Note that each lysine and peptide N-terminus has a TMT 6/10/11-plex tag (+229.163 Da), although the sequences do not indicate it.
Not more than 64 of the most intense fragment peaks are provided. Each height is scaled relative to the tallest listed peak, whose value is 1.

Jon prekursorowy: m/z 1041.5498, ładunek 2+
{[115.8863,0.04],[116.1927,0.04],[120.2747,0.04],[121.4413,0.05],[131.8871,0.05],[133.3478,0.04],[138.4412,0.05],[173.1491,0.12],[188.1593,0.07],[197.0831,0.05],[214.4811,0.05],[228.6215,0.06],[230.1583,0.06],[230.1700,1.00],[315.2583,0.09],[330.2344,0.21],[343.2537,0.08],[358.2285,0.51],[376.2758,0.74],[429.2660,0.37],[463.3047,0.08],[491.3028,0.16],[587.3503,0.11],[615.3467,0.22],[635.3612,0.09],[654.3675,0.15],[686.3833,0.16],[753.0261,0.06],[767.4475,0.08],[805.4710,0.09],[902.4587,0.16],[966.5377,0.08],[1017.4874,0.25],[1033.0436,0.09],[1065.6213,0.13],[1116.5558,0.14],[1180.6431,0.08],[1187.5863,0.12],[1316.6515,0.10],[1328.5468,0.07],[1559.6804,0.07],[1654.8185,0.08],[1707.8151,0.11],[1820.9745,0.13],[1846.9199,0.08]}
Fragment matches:
376.2758  y1 +K
491.3028  y2 +D
654.3675  y3 +Y
767.4475  y4 +I
1065.6213  y7 +VAQ
1180.6431  y8 +D
358.2285  b1 +Q
429.2660  b2 +A
615.3467  b3 +W
686.3833  b4 +A
902.4587  b6 +TD
1017.4874  b7 +D
1116.5558  b8 +V
1187.5863  b9 +A
330.2344  a1
587.3503  a3
1033.0436  prec-NH3++
230.1700  tag ion
Proposed peptide: QAWATDDVAQIYDK 99%
Modifications: only the fixed ones | Chemical formula: C88[13C]8H146N20[15N]2O29 | Calculated mass: 2081.0835 Da | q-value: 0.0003 | Measured neutral mass: 2081.085 Da

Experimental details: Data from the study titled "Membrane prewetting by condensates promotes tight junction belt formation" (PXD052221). Taxon: Canis lupus familiaris. Sample details: strain: MDCK-II. Proteolysis was carried out with trypsin. The measurements were made on Orbitrap Fusion Lumos.